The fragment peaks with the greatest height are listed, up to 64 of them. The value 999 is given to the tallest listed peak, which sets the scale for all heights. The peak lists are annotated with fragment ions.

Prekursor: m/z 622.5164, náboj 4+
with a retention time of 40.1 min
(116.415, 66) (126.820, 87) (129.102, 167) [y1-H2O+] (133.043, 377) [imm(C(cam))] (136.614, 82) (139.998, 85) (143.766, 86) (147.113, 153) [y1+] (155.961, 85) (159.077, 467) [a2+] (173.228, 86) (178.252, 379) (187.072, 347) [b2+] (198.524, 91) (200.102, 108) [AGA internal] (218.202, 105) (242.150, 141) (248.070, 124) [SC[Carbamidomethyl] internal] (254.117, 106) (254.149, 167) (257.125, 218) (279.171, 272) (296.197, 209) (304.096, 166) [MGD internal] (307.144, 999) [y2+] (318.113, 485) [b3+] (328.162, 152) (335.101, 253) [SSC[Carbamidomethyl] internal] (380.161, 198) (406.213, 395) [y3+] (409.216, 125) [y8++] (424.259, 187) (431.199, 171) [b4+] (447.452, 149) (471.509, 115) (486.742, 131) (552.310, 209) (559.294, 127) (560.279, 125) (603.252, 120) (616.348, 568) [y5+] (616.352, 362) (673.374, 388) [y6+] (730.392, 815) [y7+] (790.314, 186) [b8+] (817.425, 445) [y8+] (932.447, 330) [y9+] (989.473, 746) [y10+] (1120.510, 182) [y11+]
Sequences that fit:
* DAMIC[Carbamidomethyl]AGASGVSSC[Carbamidomethyl]MGDSGGPLVC[Carbamidomethyl]K	very strong
Formula: C97H163N29O37S5
Calculated mass: 2486.0368 Da
Precursor error: -0.1 ppm
Explained intensity: 66%
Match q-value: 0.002

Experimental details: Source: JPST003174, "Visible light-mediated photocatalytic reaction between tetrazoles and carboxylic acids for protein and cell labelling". Peptides were produced with trypsin as the protease. The fragments were produced by HCD.